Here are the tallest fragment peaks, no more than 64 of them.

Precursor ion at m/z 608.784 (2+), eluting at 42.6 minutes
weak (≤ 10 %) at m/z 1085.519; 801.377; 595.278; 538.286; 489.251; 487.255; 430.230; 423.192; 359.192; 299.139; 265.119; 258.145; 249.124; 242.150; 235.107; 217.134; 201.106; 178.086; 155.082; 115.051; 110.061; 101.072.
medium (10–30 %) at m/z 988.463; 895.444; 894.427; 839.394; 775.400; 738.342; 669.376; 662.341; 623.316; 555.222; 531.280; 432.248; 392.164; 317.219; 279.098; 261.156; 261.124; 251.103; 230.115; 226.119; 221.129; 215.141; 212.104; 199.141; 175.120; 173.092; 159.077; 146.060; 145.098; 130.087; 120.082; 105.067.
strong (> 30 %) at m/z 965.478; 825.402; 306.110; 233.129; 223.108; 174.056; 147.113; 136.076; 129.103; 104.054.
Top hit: MPYYTEDGLK
ID confidence: confident, 99%
Modified residues: none
Formula: C55H81N11O18S
Calculated mass: 1215.5482 Da
Share of listed intensity explained: 32%
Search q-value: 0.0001
Peak assignments: {"M immonium": 104.054, "y1-H2O": 129.103, "y1-NH3": 130.087, "Y immonium": 136.076, "y1": 147.113, "a2": 201.106, "y3": 317.219, "b3": 392.164, "y4": 432.248, "b4": 555.222, "y6": 662.341, "y7": 825.402, "y8": 988.463, "y9": 1085.519}

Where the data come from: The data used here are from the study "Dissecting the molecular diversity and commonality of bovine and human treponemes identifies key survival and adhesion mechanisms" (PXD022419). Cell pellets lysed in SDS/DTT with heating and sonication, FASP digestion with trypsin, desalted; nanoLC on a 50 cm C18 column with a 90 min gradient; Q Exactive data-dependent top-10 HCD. Proteins were subjected to digestion with trypsin. For these measurements the instrument was Q Exactive.